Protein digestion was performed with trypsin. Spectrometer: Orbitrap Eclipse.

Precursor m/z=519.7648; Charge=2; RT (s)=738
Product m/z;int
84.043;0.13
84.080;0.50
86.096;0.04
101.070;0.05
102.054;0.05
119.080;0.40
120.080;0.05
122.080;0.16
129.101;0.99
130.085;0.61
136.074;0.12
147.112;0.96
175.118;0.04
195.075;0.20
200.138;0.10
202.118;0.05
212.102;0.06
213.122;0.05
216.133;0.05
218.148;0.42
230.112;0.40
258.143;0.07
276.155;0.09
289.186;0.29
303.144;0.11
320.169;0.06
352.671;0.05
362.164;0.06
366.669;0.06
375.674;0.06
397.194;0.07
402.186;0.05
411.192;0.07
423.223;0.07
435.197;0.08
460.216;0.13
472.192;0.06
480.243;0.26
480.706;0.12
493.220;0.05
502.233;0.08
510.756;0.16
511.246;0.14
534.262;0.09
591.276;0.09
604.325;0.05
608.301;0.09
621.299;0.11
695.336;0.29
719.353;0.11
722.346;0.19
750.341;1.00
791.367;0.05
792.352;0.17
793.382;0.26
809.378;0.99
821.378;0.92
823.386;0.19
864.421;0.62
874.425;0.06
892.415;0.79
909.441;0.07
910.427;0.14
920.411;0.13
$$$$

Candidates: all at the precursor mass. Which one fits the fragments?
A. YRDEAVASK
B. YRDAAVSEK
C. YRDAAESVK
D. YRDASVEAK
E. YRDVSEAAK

E (YRDVSEAAK).

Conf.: 0.99
Explained peaks: 147.112 [y(1)], 218.148 [y(2)], 289.186 [y(3)], 604.325 [y(6)], 719.353 [y(7)], 320.169 [b(2)], 435.197 [b(3)], 534.262 [b(4)], 621.299 [b(5)], 750.341 [b(6)], 375.674 [b(6)++], 821.378 [b(7)], 411.192 [b(7)++], 892.415 [b(8)], 129.101 [y(1)-H2O], 130.085 [y(1)-NH3], 200.138 [y(2)-H2O], 303.144 [b(2)-NH3], 366.669 [b(6)-H2O++], 402.186 [b(7)-H2O++], 722.346 [a(6)], 793.382 [a(7)], 864.421 [a(8)], 510.756 [prec-H2O++], 511.246 [prec-NH3++], 84.043 [imm. E-H2O], 84.080 [imm. K-NH3], 102.054 [imm. E], 136.074 [imm. Y]